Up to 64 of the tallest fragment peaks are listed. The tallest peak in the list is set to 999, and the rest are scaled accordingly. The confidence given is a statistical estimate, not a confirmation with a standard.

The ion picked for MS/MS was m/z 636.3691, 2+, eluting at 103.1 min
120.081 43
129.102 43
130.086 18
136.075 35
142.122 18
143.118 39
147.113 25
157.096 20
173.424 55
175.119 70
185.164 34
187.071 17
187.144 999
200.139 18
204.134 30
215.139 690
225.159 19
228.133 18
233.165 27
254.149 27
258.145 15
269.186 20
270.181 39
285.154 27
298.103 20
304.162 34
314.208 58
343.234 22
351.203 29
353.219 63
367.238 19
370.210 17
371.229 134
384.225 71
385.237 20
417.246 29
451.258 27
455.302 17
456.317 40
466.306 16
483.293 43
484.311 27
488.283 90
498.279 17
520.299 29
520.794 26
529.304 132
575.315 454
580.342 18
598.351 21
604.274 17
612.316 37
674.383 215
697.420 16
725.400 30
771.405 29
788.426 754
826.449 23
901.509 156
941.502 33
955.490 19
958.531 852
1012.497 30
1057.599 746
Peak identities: 175.119: y1 +R, 304.162: y2 +E, 417.246: y3 +L, 488.283: y4 +A, 575.315: y5 +S, 674.383: y6 +V, 788.426: y7 +N, 901.509: y8 +I, 451.258: y8++, 958.531: y9 +G, 1057.599: y10 +V, 529.304: y10++, 215.139: b2 +TI, 314.208: b3 +V, 371.229: b4 +G, 484.311: b5 +I, 598.351: b6 +N, 697.420: b7 +V, 771.405: y7-NH3, 941.502: y9-NH3, 520.299: y10-H2O++, 520.794: y10-NH3++, 353.219: b4-H2O, 466.306: b5-H2O, 580.342: b6-H2O, 187.144: a2, 343.234: a4, 456.317: a5, 129.102: internal-VG-CO, 157.096: internal-VG, 200.139: internal-IN-CO, 228.133: internal-IN, 258.145: internal-VSA, 270.181: internal-IVG, 285.154: internal-GIN, 384.225: internal-VGIN
Proposed sequence: TIVGINVSALER (0.99)
Formula: C55H98N16O18 | Intensity explained: 89% | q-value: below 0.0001 | Precursor neutral mass: 1270.724 Da | Order not fixed by the main ion series: T1-I2
Looks chimeric with: EGEETLNFFGK [z=2] - 147.113: y1, 187.071: b2, 204.134: y2, 351.203: y3, 612.316: y5, 725.400: y6, 826.449: y7, 955.490: y8

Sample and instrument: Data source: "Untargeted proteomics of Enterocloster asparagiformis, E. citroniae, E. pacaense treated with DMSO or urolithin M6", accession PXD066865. Sample details: material: cell lysate; treatment: vehicle (DMSO); time: 4 h. For digestion, trypsin was used. The peptides were measured on Orbitrap Fusion.